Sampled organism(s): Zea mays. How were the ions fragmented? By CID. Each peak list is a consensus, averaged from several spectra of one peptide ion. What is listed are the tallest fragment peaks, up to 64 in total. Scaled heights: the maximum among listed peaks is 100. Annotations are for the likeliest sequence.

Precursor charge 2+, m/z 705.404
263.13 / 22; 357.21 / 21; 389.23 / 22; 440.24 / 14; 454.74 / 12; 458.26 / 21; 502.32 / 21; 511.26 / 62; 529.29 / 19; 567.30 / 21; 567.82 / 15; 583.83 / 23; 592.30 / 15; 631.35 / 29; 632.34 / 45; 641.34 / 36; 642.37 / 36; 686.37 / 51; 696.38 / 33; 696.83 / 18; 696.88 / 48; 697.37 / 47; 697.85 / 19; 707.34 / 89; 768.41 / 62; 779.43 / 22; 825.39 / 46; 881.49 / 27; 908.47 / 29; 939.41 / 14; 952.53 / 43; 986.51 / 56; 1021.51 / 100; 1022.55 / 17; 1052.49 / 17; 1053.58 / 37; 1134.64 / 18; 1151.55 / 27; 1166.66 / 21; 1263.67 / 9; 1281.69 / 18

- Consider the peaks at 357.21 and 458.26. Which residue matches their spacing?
  A residue mass of 101.05, that of threonine (T), matches the observed gap of 101.05.

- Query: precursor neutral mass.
  Applying (m/z − 1.00728) × 2 yields 1408.793 Da.

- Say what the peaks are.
    389.23 y3
  502.32 y4
  631.35 y5
  768.41 y6
  881.49 y7
  952.53 y8
  1053.58 y9
  1166.66 y10
  583.83 y10 2+
  1281.69 y11
  641.34 y11 2+
  357.21 b3
  458.26 b4
  529.29 b5
  642.37 b6
  779.43 b7
  908.47 b8
  454.74 b8 2+
  1134.64 b10
  567.82 b10 2+
  1263.67 b11
  632.34 b11 2+
  440.24 b4-H2O
  696.38 parent-H2O 2+
  696.88 parent-NH3 2+

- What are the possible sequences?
  KDLTAIHEILEK
Confidence: 99%

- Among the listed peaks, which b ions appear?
  b3, b4, b5, b6, b7, b8, b10 and b11.

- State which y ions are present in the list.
  y3, y4, y5, y6, y7, y8, y9, y10 and y11.

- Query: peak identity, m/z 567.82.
  Peak m/z 567.82 -> b10 2+: the first 10 residues (KDLTAIHEIL), charge 2+.